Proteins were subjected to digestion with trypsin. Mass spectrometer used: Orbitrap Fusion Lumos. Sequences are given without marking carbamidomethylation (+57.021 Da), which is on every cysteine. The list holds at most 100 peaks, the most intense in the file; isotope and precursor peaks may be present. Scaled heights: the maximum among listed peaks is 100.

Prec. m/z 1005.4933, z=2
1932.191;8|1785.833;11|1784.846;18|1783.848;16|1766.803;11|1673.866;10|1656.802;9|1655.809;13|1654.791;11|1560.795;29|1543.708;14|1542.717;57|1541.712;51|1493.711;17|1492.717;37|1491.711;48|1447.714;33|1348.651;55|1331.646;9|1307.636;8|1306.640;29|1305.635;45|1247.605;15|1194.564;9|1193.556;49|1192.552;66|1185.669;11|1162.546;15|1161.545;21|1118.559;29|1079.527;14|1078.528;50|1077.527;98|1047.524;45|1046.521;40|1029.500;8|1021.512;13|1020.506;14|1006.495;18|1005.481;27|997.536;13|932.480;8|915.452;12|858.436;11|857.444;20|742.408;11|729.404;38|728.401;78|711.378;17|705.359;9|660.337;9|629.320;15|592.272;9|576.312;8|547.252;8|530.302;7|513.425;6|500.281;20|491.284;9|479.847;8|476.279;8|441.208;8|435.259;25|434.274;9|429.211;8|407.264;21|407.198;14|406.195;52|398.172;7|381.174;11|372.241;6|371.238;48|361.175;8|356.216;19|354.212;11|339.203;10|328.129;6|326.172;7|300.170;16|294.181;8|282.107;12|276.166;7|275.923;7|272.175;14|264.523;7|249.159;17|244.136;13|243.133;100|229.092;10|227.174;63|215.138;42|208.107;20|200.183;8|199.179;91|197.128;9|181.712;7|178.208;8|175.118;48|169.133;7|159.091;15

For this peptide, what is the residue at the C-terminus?
Arginine, R.

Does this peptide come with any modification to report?
The answer is no.

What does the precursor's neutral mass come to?
Result 2008.972 Da; calc: (m/z − 1.00728) × 2.

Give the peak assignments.
243.133 [b2], 1077.527 [y9], 728.401 [y6], 1192.552 [y10], 406.195 [b3], 1078.528 [y9 isotope], 1193.556 [y10 isotope], 175.118 [y1], 1491.711 [y12], 1305.635 [y11], 215.138 [a2], 729.404 [y6 isotope], 1492.717 [y12 isotope], 1306.640 [y11 isotope], 857.444 [y7], 711.378 [y6-NH3], 1493.711 [y12 2nd isotope], 159.091 [imm. W], 1079.527 [y9 2nd isotope], 407.198 [b3 isotope], 1020.506 [y8], 1021.512 [y8 isotope], 244.136 [b2 isotope], 915.452 [b7-H2O], 705.359 [b5], 592.272 [int(EYIW)], 1194.564 [y10 2nd isotope], 576.312 [int(YIWL)], 1307.636 [y11 2nd isotope], 441.208 [int(PTQN)], 530.302 [y4]

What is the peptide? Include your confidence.
LEYIWLDGYEPTQNLR - 99%

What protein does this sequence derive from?
Glutamine synthetase (Fjoh_2344, A5FHE1), residues 6 to 21.

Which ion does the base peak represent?
What appears at m/z 243.133 is b2, namely the first 2 residues (LE), charge 1+.

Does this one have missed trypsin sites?
None present.

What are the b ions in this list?
b2, b3 and b5.